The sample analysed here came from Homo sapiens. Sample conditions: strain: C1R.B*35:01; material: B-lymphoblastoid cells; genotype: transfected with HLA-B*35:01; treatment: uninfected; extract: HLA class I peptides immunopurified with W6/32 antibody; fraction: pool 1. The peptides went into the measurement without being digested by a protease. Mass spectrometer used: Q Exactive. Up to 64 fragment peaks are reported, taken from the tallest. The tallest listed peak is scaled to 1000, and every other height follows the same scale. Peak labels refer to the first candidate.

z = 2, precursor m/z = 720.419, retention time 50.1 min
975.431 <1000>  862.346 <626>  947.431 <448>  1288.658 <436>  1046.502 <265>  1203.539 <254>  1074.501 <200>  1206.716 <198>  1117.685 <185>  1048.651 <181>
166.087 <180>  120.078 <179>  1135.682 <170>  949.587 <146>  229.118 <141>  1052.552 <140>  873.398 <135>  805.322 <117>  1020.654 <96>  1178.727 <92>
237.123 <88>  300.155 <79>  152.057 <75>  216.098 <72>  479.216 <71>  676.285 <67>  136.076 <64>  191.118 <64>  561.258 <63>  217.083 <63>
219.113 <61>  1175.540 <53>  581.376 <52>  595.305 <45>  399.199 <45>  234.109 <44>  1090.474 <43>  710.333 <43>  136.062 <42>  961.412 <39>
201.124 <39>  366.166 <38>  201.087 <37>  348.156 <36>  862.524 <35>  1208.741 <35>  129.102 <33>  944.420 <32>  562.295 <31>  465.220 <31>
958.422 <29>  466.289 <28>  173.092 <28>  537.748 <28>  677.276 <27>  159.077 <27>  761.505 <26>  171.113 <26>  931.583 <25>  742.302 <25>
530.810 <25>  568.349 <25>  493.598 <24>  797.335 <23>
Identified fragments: 234.109 [y2], 581.376 [b5], 949.587 [b9], 1048.651 [b10], 1135.682 [b11], 568.349 [b11++], 1206.716 [b12], 216.098 [y2-H2O], 217.083 [y2-NH3], 561.258 [y6-NH3], 931.583 [b9-H2O], 466.289 [b9-H2O++], 1117.685 [b11-H2O], 171.113 [a2], 1020.654 [a10], 1178.727 [a12]
Assignment: TPLLRPLASVSAQS
Reliability: 90%
Other possibilities: none
PTMs: none
Theoretical neutral mass: 1438.8144 Da
Explained intensity: 21%
Cleavages seen: 5 of 13
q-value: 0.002
Observed mass: 1438.823 Da